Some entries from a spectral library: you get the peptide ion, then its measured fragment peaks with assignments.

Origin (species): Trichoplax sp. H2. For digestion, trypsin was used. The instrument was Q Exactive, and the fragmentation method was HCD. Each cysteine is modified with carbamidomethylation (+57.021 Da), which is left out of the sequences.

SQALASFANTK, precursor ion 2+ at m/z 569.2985
84.045; 15 imm Q-NH3
84.081; 32 imm K-NH3
86.097; 42 imm L/I
87.056; 3 imm N
88.040; 6
91.055; 3
96.758; 8
101.071; 12 imm Q
105.066; 47
110.071; 4
119.049; 3
119.082; 37
120.081; 10 imm F
129.066; 6
129.102; 37 y1-H2O
130.086; 12 y1-NH3
136.076; 100
147.112; 16 y1
157.133; 3
169.133; 8
175.119; 17
181.060; 23
185.128; 6
187.144; 7
193.097; 3
195.076; 14
197.129; 14
198.087; 6 b2-H2O
199.071; 10 b2-NH3
212.102; 7
216.097; 75 b2
230.113; 18
233.091; 3
244.093; 6
244.165; 9
246.155; 9
248.160; 3 y2
249.159; 3
262.086; 3
269.124; 3 b3-H2O
270.107; 10 b3-NH3
278.112; 3
287.134; 49 b3
288.202; 9
345.139; 10
362.203; 8 y3
421.207; 8
426.235; 3 y8^2
433.239; 11 y4
489.335; 3
518.292; 3
531.286; 10
580.306; 6 y5
617.361; 3
630.356; 14
667.343; 19 y6
738.378; 26 y7
793.420; 15
841.401; 6
851.458; 15 y8
897.448; 3
908.446; 27
909.438; 9
922.501; 15 y9
Match confidence: near certain, 99%

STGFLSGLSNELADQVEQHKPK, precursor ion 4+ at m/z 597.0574
169.132; 18
171.075; 19 b2-H2O
173.127; 29 internal LS-CO
175.118; 22
177.101; 35 internal GF-CO
185.054; 16
187.143; 21
189.086; 51 b2
201.122; 40 internal LS
202.081; 26 internal SN
205.096; 29 internal GF
215.138; 35 internal EL-CO
226.153; 33 y2-H2O
228.096; 29 b3-H2O
229.117; 16 internal VE
233.127; 18
240.133; 15 internal LSG-H2O
243.132; 27 internal EL
244.091; 29 internal NE
244.164; 100 y2
251.120; 19
251.149; 21
258.143; 35 internal LSG
266.160; 22 internal HK
276.153; 24
288.201; 44
331.122; 19 internal SNE
365.182; 31
372.259; 32 y3
482.219; 19
488.764; 21 y8-NH3^2
497.280; 20 y8^2
498.299; 21
510.222; 33
544.320; 18
554.787; 37 y9^2
583.761; 24
584.260; 27
590.307; 98 y10^2
611.387; 27
614.284; 21
622.328; 17
632.299; 18 b7-H2O
646.849; 64 y11^2
649.276; 18
649.782; 20
650.287; 25
656.321; 15
702.357; 17 y12-H2O^2
711.368; 35 y12^2
724.468; 16
732.383; 17
766.419; 32 y6
768.392; 32 y13^2
803.393; 39 y14-NH3^2
811.905; 62 y14^2
897.457; 16
932.485; 21
936.447; 15
940.468; 19 y17^2
940.973; 28 y17^2 M+1
1019.439; 16
1108.564; 20 y9
1179.598; 19 y10
Match confidence: near certain, 99%